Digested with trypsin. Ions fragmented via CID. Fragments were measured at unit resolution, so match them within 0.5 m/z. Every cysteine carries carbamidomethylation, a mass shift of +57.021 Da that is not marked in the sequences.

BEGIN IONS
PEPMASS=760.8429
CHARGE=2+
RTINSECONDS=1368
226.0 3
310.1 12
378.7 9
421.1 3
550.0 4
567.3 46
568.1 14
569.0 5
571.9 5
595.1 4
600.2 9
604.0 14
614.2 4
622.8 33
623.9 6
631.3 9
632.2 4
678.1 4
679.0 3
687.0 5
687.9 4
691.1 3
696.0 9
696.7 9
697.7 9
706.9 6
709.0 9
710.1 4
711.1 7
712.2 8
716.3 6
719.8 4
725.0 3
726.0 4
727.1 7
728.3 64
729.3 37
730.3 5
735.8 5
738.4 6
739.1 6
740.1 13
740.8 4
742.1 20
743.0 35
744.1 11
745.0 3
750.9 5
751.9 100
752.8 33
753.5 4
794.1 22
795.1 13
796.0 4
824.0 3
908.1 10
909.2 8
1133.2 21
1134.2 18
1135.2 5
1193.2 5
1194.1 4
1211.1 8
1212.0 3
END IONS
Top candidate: EEEPKNPEEEYK (high, 99%)
Molecular formula: C65H97N15O27
Theoretical neutral mass: 1519.6678 Da
Cleavages seen: 6 of 11
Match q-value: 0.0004
Measured neutral mass: 1519.671 Da
Assignments:
- 310.1: y2+
- 421.1: y3-H2O+
- 550.0: y4-H2O+
- 567.3: y9++
- 595.1: b5-H2O+
- 622.8: y10-H2O++
- 696.0: y11++
- 709.0: b6-H2O+
- 727.1: b6+
- 751.9: p-H2O++
- 794.1: y6+
- 795.1: y6+ iso1
- 824.0: b7+
- 908.1: y7+
- 909.2: y7+ iso1
- 1133.2: y9+
- 1134.2: y9+ iso1